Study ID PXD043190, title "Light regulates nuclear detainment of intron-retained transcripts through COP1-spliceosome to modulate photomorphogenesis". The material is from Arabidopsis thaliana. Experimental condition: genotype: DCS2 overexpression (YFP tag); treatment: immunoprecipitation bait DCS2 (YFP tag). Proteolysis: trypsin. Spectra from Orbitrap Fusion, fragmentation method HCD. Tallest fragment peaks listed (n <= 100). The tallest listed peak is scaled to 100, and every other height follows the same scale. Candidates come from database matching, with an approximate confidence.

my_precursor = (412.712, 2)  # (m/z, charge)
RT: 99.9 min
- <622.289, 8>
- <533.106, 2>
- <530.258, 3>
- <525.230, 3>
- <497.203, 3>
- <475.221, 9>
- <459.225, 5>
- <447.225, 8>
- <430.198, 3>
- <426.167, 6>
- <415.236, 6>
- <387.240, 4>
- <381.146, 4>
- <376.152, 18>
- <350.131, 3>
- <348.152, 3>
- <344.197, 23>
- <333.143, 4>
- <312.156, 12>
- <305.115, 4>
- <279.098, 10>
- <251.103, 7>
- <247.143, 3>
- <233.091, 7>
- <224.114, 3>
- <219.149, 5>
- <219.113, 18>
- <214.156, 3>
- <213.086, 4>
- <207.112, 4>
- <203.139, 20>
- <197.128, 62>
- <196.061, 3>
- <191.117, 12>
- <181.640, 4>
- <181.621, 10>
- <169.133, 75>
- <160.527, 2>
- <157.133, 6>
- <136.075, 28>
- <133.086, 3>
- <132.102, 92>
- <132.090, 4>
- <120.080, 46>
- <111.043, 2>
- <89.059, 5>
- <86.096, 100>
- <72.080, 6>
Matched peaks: 132.102 [y1 +L]; 203.139 [y2 +A]; 279.098 [b2 +YD]; 376.152 [b3 +P]; 475.221 [b4 +V]; 622.289 [b5 +F]; 251.103 [a2]; 348.152 [a3]; 447.225 [a4]; 169.133 [internal-PV-CO]; 191.117 [internal-FA-CO]; 197.128 [internal-PV]; 213.086 [internal-DP]; 219.113 [internal-FA]; 219.149 [internal-VF-CO]; 247.143 [internal-VF]; 312.156 [internal-DPV]; 344.197 [internal-PVF]; 415.236 [internal-PVFA]; 459.225 [internal-DPVF]; 72.080 [immonium V]; 86.096 [immonium L/I]; 120.080 [immonium F]; 136.075 [immonium Y]
Putative peptide: YDPVFAL
Confidence in the match: 0.90
Chemical formula: C41H57N7O11; Monoisotopic mass: 823.4116 Da; Protein match: Protein THYLAKOID FORMATION 1, chloroplastic (THF1, Q9SKT0); Protein positions: 108-114; Taxon: Arabidopsis thaliana; Observed mass: 823.409 Da